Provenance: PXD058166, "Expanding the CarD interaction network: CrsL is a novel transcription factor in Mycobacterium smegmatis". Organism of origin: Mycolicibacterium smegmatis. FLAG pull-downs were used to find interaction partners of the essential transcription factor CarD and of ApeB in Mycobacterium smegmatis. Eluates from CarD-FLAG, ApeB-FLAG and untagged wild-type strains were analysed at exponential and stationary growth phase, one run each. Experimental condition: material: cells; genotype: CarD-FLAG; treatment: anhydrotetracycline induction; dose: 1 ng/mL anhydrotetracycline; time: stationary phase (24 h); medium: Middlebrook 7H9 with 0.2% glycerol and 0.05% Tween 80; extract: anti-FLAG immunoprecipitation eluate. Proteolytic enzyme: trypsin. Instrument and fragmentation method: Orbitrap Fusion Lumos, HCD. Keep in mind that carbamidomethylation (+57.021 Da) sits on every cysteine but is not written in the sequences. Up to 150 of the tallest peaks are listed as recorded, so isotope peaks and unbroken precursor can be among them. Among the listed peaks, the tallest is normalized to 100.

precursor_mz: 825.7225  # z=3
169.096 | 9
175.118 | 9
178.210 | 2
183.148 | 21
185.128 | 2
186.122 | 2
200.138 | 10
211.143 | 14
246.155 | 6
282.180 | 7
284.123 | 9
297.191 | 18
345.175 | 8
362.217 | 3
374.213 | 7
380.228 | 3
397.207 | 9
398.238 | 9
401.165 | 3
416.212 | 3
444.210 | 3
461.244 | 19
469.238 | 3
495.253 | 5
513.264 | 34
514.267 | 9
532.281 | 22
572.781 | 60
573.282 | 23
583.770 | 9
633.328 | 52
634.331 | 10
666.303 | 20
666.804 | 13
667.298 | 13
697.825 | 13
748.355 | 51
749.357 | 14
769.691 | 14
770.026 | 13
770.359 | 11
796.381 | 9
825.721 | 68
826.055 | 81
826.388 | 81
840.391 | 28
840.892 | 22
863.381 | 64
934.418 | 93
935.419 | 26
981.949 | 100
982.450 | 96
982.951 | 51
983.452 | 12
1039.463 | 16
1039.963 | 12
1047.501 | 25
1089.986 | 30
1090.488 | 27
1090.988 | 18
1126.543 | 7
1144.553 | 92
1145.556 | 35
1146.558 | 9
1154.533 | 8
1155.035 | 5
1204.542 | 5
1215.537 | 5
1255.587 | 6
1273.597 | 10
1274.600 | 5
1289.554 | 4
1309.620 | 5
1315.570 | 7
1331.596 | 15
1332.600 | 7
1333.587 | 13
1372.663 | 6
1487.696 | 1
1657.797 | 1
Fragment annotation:
  175.118 y1
  246.155 y2
  374.213 y3
  461.244 y4
  532.281 y5
  633.328 y6
  748.355 y7
  863.381 y8
  934.418 y9
  1047.501 y10
  1144.553 y11
  572.781 y11(2+)
  1273.597 y12
  1372.663 y13
  1487.696 y14
  1657.797 y16
  981.949 y19(2+)
  1039.463 y20(2+)
  1089.986 y21(2+)
  769.691 y22(3+)
  169.096 b2
  297.191 b3
  398.238 b4
  513.264 b5
  1331.596 b13
  666.303 b13(2+)
  1126.543 y11-H2O
  1255.587 y12-H2O
  380.228 b4-H2O
  495.253 b5-H2O
  825.721 prec(3+)
  183.148 internal PL-CO
  185.128 internal LA
  200.138 internal AK
  211.143 internal PL
  282.180 internal PLA
  284.123 internal DPA
  345.175 internal KTD
  397.207 internal PLAD
  401.165 internal GDVE
  416.212 internal AKTD
  514.267 b5 M+1
  573.282 y11(2+) M+1
  634.331 y6 M+1
  666.804 b13(2+) M+1
  749.357 y7 M+1
  770.026 y22(3+) M+1
  770.359 y22(3+) M+2
  826.055 prec(3+) M+1
  826.388 prec(3+) M+2
  935.419 y9 M+1
  982.450 y19(2+) M+1
  982.951 y19(2+) M+2
  983.452 y19(2+) M+3
  1039.963 y20(2+) M+1
  1090.488 y21(2+) M+1
  1090.988 y21(2+) M+2
  1145.556 y11 M+1
  1146.558 y11 M+2
  1274.600 y12 M+1
  1332.600 b13 M+1
Best hit: PAKTDPADLGDVEPLADDTASQAR plus a sodium ion in place of a proton (+21.982 Da), site not determined (probable, 90%)
Observed mass: 2474.146 Da